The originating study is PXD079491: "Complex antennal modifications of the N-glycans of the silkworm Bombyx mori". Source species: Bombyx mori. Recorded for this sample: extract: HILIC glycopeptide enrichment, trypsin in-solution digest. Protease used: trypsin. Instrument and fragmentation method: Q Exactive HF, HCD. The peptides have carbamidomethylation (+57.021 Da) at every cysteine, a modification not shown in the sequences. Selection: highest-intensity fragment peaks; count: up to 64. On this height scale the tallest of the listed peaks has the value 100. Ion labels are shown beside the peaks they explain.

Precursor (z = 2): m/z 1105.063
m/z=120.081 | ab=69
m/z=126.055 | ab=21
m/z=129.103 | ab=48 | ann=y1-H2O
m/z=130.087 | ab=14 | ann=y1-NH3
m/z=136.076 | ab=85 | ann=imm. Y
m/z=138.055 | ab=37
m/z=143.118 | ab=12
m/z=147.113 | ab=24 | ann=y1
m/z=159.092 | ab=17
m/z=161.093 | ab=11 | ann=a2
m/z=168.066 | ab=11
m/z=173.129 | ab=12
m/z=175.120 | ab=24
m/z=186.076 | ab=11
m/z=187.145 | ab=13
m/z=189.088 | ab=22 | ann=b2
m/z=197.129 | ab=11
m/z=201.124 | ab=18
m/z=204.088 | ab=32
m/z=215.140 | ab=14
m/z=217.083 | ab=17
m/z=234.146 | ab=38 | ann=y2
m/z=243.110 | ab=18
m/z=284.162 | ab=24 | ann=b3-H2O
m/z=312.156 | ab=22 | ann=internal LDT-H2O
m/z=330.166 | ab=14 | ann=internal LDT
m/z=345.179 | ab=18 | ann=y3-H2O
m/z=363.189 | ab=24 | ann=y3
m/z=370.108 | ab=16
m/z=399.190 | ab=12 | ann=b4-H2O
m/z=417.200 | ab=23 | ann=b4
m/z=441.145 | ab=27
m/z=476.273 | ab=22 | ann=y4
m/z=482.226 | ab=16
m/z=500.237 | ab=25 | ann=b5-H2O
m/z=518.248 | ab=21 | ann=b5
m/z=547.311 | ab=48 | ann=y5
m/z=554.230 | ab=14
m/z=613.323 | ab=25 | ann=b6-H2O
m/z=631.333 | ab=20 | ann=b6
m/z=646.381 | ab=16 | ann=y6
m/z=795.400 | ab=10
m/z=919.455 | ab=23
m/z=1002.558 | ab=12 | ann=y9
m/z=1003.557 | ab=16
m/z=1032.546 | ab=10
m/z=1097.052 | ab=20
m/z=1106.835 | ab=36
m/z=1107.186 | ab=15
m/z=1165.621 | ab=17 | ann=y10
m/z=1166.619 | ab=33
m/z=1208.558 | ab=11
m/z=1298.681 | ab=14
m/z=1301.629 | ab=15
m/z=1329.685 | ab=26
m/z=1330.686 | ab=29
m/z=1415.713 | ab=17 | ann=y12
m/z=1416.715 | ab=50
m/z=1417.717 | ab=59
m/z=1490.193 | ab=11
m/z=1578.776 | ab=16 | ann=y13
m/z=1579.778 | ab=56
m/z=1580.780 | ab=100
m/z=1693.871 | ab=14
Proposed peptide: TSLDTIYSYYDQLVALESK
Conf.: very strong, 99%
Theoretical neutral mass: 2208.0838 Da; Taxon: Bombyx mori; Neutral mass: 2208.111 Da; Stretches of unproven order: T1-S2, L3-D4, S8-Y9, D11-L13